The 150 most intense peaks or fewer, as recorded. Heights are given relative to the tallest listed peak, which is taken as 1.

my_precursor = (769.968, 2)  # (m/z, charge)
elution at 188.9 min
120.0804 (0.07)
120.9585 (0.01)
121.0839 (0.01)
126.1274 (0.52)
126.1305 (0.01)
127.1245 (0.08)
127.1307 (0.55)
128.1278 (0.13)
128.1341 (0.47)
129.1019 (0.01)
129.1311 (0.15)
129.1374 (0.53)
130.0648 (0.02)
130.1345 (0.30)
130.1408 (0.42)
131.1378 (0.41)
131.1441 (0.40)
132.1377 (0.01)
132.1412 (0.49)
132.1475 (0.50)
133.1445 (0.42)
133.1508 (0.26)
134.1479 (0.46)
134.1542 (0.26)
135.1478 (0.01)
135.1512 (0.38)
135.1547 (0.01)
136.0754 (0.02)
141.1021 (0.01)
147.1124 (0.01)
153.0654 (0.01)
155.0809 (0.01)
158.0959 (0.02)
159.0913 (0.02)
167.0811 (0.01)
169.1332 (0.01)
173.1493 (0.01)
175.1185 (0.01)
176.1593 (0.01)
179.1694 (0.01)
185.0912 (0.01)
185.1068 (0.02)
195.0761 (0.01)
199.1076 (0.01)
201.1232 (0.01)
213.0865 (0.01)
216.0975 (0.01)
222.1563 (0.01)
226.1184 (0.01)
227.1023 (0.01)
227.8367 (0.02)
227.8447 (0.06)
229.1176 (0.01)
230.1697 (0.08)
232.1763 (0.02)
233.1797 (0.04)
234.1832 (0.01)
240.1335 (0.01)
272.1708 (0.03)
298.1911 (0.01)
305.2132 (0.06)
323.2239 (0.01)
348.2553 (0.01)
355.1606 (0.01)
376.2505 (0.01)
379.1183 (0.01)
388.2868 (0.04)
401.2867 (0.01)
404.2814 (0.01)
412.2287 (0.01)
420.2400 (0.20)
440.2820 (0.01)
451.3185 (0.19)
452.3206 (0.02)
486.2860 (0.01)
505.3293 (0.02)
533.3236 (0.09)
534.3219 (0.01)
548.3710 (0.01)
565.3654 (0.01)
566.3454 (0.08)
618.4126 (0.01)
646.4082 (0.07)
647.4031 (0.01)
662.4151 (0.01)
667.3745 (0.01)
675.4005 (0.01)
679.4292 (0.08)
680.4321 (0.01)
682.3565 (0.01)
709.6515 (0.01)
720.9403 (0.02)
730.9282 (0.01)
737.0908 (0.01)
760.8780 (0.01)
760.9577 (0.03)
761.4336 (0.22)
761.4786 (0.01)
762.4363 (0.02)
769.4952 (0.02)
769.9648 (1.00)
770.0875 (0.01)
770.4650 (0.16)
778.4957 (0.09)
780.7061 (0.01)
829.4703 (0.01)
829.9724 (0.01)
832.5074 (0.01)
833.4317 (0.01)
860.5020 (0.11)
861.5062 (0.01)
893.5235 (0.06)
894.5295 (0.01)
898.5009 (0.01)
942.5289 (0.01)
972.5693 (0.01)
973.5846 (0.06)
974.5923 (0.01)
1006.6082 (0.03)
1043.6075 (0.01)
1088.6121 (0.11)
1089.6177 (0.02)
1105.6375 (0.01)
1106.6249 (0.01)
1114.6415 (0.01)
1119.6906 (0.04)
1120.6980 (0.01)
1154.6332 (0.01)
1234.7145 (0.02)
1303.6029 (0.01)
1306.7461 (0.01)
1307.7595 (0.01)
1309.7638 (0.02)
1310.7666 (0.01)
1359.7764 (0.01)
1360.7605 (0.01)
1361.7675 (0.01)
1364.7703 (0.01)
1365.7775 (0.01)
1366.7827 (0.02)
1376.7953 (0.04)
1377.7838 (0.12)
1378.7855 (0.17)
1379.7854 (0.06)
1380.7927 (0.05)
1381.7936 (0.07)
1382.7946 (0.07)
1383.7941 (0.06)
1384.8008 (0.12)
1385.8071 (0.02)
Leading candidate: (tmtpro)-DILDVLDK(tmtpro), probability 0.99
Mods: a TMTpro tag on the N-terminus and a TMTpro tag on K8
Matched intensity: 83%
Cleavages seen: 7 of 7
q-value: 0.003
Source protein: 14-3-3 protein epsilon (YWHAE, P62258)
Residues: 99-106
Observed mass: 1537.921 Da
Termini: one end was not made by the enzyme
Peaks accounted for:
126.1274  reporter ion
126.1305  reporter ion
127.1245  reporter ion
127.1307  reporter ion
128.1278  reporter ion
128.1341  reporter ion
129.1311  reporter ion
129.1374  reporter ion
130.1345  reporter ion
130.1408  reporter ion
131.1378  reporter ion
131.1441  reporter ion
132.1377  reporter ion
132.1412  reporter ion
132.1475  reporter ion
133.1445  reporter ion
133.1508  reporter ion
134.1479  reporter ion
134.1542  reporter ion
135.1478  reporter ion
135.1512  reporter ion
135.1547  reporter ion
201.1232  internal LD-CO
229.1176  internal LD
305.2132  cleaved tag
420.2400  b(1)+
451.3185  y(1)+
452.3206  y(1)+ 13C
505.3293  a(2)+
533.3236  b(2)+
534.3219  b(2)+ 13C
566.3454  y(2)+
618.4126  a(3)+
646.4082  b(3)+
679.4292  y(3)+
680.4321  y(3)+ 13C
760.9577  prec-H2O++
761.4336  b(4)+
762.4363  b(4)+ 13C
769.9648  prec++
770.4650  prec++ 13C
778.4957  y(4)+
832.5074  a(5)+
860.5020  b(5)+
861.5062  b(5)+ 13C
893.5235  y(5)+
894.5295  y(5)+ 13C
973.5846  b(6)+
974.5923  b(6)+ 13C
1006.6082  y(6)+
1088.6121  b(7)+
1089.6177  b(7)+ 13C
1119.6906  y(7)+
1120.6980  y(7)+ 13C

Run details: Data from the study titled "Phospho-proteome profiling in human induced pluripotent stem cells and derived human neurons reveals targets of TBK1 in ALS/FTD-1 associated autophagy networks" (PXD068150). Species: Homo sapiens. The study identifies TBK1 phosphorylation targets linked to ALS/FTD by comparing isogenic induced pluripotent stem cell lines with different TBK1 genotypes, both as proliferating stem cells and as induced excitatory neurons. Samples were multiplexed with TMTpro 18-plex labels and analysed by phosphoproteomics normalised to protein abundance. Conditions of this sample: method: TMTpro 18-plex, Orbitrap HCD MS2. Proteins were cut into peptides with trypsin. Precursor fragmentation: HCD.